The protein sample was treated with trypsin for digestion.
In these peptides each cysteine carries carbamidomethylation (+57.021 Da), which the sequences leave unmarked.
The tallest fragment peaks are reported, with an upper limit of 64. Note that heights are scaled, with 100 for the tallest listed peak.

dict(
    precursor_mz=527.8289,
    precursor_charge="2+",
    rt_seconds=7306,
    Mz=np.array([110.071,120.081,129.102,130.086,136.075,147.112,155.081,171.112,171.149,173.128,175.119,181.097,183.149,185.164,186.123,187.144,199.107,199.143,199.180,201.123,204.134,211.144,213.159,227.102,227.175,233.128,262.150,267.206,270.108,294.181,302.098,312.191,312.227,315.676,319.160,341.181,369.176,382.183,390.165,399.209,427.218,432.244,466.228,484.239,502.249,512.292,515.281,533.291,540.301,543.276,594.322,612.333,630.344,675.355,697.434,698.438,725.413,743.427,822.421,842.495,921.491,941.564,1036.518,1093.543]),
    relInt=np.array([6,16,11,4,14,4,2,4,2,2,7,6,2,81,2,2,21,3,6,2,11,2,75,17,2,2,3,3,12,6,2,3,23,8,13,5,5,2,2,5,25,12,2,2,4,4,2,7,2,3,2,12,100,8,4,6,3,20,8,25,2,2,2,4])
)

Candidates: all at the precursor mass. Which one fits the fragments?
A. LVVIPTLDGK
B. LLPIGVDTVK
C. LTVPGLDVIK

Answer A: LVVIPTLDGK.

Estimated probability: 0.99
Peaks accounted for: y1-H2O at 129.102; y1-NH3 at 130.086; y1 at 147.112; internal-PT-CO at 171.112; internal-VV-CO at 171.149; internal-PT-H2O at 181.097; internal-IP-CO at 183.149; a2 at 185.164; y2-H2O at 186.123; internal-PT at 199.107; internal-VV at 199.143; y2 at 204.134; internal-IP at 211.144; b2 at 213.159; internal-IPT-H2O at 294.181; internal-IPT at 312.191; b3 at 312.227; y6²⁺ at 315.676; y3 at 319.160; internal-PTLD at 427.218; y4 at 432.244; internal-PTLDG at 484.239; y5-H2O at 515.281; y5 at 533.291; y6-H2O at 612.333; y6 at 630.344; y7-H2O at 725.413; y7 at 743.427; y8 at 842.495; y9 at 941.564